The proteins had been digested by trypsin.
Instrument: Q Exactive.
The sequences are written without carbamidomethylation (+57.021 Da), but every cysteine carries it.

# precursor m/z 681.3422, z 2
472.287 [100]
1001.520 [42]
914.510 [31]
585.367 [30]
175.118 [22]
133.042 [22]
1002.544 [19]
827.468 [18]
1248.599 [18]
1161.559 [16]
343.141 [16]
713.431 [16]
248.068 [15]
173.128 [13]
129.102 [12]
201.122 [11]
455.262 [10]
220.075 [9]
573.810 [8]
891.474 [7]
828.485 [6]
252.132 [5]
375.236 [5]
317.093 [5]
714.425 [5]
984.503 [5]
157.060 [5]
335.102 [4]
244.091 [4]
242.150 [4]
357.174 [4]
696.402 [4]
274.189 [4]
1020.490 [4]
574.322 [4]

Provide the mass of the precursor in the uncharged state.
1360.670 Da, the result of (m/z minus 1.00728) times 2.

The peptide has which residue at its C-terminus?
Arginine (R).

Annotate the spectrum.
472.29: y4
1001.52: y9
914.51: y8
585.37: y5
175.12: y1
133.04: Imm-C(cam)
827.47: y7
1248.60: y11
1161.56: y10
343.14: b3-H2O
713.43: y6
248.07: SC internal
173.13: a2
201.12: b2
455.26: y4-NH3
220.08: SC-CO internal
375.24: y3
317.09: SCS-H2O internal
984.50: y9-NH3
335.10: SCS internal
242.15: QL internal
696.40: y6-NH3
274.19: y2

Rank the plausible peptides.
ISCSSNQLPTVR
Posterior probability: 0.99
Other possibilities: none